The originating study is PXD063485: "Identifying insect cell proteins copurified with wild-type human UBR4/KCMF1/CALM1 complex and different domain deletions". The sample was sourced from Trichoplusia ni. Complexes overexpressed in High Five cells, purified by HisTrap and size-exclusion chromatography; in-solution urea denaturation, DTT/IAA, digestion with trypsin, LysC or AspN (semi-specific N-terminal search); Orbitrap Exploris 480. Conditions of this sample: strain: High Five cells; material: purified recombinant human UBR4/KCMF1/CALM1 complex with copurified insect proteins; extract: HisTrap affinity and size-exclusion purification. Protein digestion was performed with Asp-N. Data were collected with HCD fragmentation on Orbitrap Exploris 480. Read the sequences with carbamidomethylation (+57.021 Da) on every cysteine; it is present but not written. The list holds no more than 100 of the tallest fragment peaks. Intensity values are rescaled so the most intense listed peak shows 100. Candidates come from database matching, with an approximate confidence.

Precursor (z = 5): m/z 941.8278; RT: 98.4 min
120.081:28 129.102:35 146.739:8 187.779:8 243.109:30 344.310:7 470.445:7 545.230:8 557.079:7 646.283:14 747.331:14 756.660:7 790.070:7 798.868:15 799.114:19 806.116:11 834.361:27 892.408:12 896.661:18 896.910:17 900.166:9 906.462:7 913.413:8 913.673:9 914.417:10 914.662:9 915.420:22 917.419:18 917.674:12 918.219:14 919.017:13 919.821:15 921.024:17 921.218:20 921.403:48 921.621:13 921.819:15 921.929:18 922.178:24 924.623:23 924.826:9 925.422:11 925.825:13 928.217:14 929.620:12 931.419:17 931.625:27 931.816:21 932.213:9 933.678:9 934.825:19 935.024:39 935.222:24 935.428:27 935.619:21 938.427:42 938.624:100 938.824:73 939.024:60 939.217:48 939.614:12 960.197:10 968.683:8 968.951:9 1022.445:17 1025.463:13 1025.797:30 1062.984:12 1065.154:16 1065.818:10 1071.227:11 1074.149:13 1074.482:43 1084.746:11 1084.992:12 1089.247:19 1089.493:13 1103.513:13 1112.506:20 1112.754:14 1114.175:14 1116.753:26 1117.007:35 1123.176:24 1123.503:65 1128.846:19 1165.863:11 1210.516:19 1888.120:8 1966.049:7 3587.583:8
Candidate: DAEMRKMEEEMSKFRSELMNRESNNFFKSTTSSTTSSQHS
How sure: strong
Mods: none | Chemical formula: C192H306N58O72S4 | Mass error: +1.6 ppm | Explained intensity: 39% | Backbone bonds with an ion: 12 of 39 | Source protein: Heat shock protein 21.4 (Hsp21.4, A0A7G9U7K2) | Taxon: Trichoplusia ni
Assignments:
120.081: Imm-F
243.109: y2
545.230: y5
646.283: y6
747.331: y7
834.361: y8
921.403: y9
921.929: y17-H2O++
938.427: prec-NH3^5
938.624: prec-NH3^5 M+1
938.824: prec-NH3^5 M+2
939.024: prec-NH3^5 M+3
1022.445: y10
1074.149: b26+++
1074.482: b26+++ M+1
1117.007: y20++
1123.176: b27+++
1123.503: y11
1165.863: b28+++
1210.516: y12